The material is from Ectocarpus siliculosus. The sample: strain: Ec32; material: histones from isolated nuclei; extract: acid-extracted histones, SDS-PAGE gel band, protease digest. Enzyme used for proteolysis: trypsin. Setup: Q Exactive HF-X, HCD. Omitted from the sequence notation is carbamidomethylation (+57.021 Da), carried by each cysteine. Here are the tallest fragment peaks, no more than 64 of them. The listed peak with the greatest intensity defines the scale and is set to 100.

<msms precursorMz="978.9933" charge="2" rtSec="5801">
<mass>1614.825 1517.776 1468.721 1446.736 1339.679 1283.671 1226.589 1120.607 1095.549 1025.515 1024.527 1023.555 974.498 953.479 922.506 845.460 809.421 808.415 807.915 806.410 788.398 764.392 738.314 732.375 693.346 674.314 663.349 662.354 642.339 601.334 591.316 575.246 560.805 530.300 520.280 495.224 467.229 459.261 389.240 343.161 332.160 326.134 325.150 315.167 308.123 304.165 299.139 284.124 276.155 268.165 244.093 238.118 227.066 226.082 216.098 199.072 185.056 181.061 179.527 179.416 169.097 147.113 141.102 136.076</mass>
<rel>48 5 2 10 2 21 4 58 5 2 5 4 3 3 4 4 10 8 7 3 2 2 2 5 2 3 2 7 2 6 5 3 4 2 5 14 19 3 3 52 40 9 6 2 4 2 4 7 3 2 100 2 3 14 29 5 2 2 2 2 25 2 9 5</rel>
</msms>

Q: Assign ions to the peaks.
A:
| m/z | ion |
|---|---|
| 147.113 | y1 |
| 276.155 | y2 |
| 389.240 | y3 |
| 520.280 | y4 |
| 591.316 | y5 |
| 662.354 | y6 |
| 809.421 | y7 |
| 922.506 | y8 |
| 1023.555 | y9 |
| 1120.607 | y10 |
| 560.805 | y10^2 |
| 1283.671 | y11 |
| 642.339 | y11^2 |
| 1446.736 | y12 |
| 1517.776 | y13 |
| 1614.825 | y14 |
| 807.915 | y14^2 |
| 244.093 | b2 |
| 343.161 | b3 |
| 674.314 | b6 |
| 226.082 | b2-H2O |
| 227.066 | b2-NH3 |
| 325.150 | b3-H2O |
| 326.134 | b3-NH3 |
| 216.098 | a2 |
| 315.167 | a3 |
| 141.102 | PA-CO internal |
| 169.097 | PA internal |
| 268.165 | VPA internal |
| 332.160 | PAY internal |
| 459.261 | PTLF internal |
| 495.224 | PAYY internal |
| 530.300 | PTLFA internal |
| 601.334 | PTLFAA internal |
| 136.076 | imm Y |
| 808.415 | y14^2+i |

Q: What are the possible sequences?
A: NEVPAYYPTLFAAMLEK
How sure: firm